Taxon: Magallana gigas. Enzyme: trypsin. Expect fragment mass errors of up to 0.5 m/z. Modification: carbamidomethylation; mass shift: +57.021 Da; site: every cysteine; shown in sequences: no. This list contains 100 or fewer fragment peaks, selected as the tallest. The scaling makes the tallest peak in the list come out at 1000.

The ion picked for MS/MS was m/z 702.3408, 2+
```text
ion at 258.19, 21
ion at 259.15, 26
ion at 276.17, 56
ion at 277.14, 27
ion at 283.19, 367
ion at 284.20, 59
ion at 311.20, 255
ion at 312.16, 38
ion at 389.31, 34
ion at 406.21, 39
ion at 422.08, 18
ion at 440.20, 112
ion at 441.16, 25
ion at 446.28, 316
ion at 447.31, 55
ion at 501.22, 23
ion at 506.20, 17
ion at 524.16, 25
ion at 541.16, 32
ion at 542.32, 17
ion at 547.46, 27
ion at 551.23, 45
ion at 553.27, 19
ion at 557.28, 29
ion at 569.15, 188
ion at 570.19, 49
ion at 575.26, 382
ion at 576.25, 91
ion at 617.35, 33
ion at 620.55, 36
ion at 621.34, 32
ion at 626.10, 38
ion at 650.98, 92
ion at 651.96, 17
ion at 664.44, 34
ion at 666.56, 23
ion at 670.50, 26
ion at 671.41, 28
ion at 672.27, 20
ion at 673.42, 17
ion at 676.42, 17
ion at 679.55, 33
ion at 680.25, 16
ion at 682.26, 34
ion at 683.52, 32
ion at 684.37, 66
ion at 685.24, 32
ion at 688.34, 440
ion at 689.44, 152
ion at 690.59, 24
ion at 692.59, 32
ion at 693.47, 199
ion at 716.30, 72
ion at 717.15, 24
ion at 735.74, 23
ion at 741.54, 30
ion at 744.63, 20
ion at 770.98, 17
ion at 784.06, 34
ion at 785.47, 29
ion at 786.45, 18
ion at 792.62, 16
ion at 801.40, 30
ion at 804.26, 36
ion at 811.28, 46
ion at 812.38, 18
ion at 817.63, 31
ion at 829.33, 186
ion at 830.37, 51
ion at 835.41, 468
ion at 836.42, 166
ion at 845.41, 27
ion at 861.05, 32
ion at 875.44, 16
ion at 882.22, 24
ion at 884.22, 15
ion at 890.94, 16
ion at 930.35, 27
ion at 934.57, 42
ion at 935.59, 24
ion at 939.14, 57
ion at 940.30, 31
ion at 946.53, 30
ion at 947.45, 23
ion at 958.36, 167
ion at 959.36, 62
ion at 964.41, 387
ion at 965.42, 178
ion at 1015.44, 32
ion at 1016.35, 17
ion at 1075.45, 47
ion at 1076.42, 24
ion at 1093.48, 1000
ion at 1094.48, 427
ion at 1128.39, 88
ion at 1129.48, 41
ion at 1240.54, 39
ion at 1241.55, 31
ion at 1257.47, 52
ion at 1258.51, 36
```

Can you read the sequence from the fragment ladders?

A neutral mass of 1402.667 Da follows from the precursor at m/z 702.3408 with charge 2+.

y-ion ladder, read starting at the C-terminus, from H2O plus a proton (19.018):
y2 276.17: +257.15 = maybe A + W, or C(+57.02) + P, or E + K/Q, or R + T; order not shown
y3 389.31: +113.14 = L/I
y4 446.28: +56.97 = G
y5 575.26: +128.98 = E
y6 688.34: +113.08 = L/I
y7 835.41: +147.07 = F
y8 964.41: +129.00 = E
y9 1093.48: +129.07 = E
y10 1240.54: +147.06 = F
Last y ion to MH+: 163.13 = Y

Beginning at a proton (1.007), read the b ions from the N-terminus:
b2 311.20: +310.19 = maybe F + Y, or M(+15.99) + Y; order not shown
b3 440.20: +129.00 = E
b4 569.15: +128.95 = E
b5 716.30: +147.15 = F
b6 829.33: +113.03 = L/I
b7 958.36: +129.03 = E
b8 1015.44: +57.08 = G
b9 1128.39: +112.95 = L/I
b10 1257.47: +129.08 = E
Last b ion to whole peptide (MH+, less water): 128.19 = K/Q

The peptide in the match is YFEEFIEGLEK, at 1402.666 Da by calculation. The ladders do not distinguish L from I or K from Q.

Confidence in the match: 99%
Ions assigned:
ion	m/z
y(2)-H2O	258.19
y(2)-NH3	259.15
y(2)	276.17
a(2)	283.19
b(2)	311.20
y(3)	389.31
b(3)-H2O	422.08
b(3)	440.20
b(3) M+1	441.16
y(4)	446.28
y(4) M+1	447.31
a(4)	541.16
b(4)-H2O	551.23
y(5)-H2O	557.28
b(4)	569.15
b(4) M+1	570.19
y(5)	575.26
y(5) M+1	576.25
y(6)-NH3	671.41
y(6)	688.34
y(6) M+1	689.44
precursor-H2O^2	693.47
b(5)	716.30
b(5) M+1	717.15
b(6)-H2O	811.28
b(6)-H2O M+1	812.38
b(6)	829.33
b(6) M+1	830.37
y(7)	835.41
y(7) M+1	836.42
a(7)	930.35
y(8)-H2O	946.53
b(7)	958.36
b(7) M+1	959.36
y(8)	964.41
y(8) M+1	965.42
b(8)	1015.44
b(8) M+1	1016.35
y(9)-H2O	1075.45
y(9)	1093.48
y(9) M+1	1094.48
b(9)	1128.39
b(9) M+1	1129.48
y(10)	1240.54
y(10) M+1	1241.55
b(10)	1257.47
b(10) M+1	1258.51